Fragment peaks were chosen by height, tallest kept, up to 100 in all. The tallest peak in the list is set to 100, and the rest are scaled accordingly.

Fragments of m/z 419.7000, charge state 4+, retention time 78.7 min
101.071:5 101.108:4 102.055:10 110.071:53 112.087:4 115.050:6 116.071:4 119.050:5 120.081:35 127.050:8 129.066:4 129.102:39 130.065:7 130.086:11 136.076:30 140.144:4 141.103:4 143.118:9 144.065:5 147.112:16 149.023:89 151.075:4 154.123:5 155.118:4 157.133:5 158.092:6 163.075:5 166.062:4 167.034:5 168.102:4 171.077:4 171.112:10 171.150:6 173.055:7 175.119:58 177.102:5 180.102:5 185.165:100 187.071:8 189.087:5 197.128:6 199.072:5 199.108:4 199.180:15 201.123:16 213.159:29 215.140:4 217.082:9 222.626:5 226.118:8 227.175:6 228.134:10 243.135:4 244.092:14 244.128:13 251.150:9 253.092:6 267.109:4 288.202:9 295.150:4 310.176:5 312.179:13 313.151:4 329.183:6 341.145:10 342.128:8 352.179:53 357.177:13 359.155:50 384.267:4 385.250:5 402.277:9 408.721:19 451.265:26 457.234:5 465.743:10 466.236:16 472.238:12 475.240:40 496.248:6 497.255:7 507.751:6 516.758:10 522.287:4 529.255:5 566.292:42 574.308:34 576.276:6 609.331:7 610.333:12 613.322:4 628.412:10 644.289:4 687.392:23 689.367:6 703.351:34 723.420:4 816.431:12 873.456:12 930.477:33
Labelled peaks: 175.12: y1 +R; 288.20: y2 +L; 451.27: y3 +Y; 566.29: y4 +D; 703.35: y5 +H; 352.18: y5++; 816.43: y6 +L; 408.72: y6++; 466.24: y7++ +N[Deamidated]; 516.76: y8++ +T; 244.13: b2 +KD; 359.16: b3 +D; 472.24: b4 +L; 644.29: b6 +GD; 158.09: y1-NH3; 457.23: y7-H2O++; 507.75: y8-H2O++; 226.12: b2-H2O; 341.15: b3-H2O; 342.13: b3-NH3; 171.08: b3-H2O++; 101.11: a1; 110.07: Imm-H; 112.09: Imm-R-NH3; 136.08: Imm-Y
Best candidate: KDDLGDTN[Deamidated]LHDYLR, probability 85%; or something unlisted, probability 15%
Calculated mass: 1674.7849 Da
Precursor error: -8.4 ppm
Matched intensity: 36%
Bonds covered: 11 of 13
Species: Homo sapiens
Precursor neutral mass: 1674.771 Da

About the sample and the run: Organism of origin: Homo sapiens. Experimental condition: material: peripheral blood mononuclear cells; treatment: inflammatory stimulation plus dexamethasone; extract: cytoplasmic proteins. Proteins were subjected to digestion with trypsin. Acquired with HCD fragmentation.